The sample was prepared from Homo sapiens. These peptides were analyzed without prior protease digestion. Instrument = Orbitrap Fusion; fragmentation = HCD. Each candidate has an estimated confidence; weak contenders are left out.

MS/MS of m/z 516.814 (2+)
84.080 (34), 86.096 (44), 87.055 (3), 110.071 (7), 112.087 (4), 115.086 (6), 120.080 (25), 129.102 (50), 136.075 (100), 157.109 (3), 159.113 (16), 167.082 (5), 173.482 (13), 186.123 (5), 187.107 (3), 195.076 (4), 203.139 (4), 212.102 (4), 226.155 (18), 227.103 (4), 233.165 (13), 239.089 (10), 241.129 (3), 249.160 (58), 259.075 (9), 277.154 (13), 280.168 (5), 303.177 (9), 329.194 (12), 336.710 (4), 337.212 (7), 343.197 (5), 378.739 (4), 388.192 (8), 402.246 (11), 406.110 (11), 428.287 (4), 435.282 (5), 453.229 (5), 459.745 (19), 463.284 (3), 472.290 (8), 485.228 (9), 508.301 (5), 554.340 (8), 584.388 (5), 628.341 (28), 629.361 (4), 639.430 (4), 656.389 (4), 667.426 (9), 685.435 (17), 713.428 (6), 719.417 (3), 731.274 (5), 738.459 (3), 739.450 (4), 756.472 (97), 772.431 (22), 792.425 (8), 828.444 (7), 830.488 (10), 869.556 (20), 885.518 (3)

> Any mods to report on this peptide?
No, there is none to report.

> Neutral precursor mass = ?
1031.613 Da; that is (m/z − 1.00728) times 2.

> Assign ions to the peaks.
ion	m/z
K-NH3 immonium	84.080
L/I immonium	86.096
R-NH3 immonium	112.087
Y immonium	136.075
y2	203.139
internal PK	226.155
a2	249.160
b2	277.154
b5++	303.177
internal ATR	329.194
y7++	378.739
y4	428.287
y8++	435.282
b8-H2O++	463.284
b8++	472.290
precursor-NH3++	508.301
y5	584.388
y6-H2O	667.426
y6	685.435
y7-H2O	738.459
y7-NH3	739.450
y7	756.472
b7	830.488
y8	869.556

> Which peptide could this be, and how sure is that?
YLATRPKLA
Certainty: 0.99

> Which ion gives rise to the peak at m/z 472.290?
It is b8++ at m/z 472.290: the first 8 residues (YLATRPKL), charge 2+.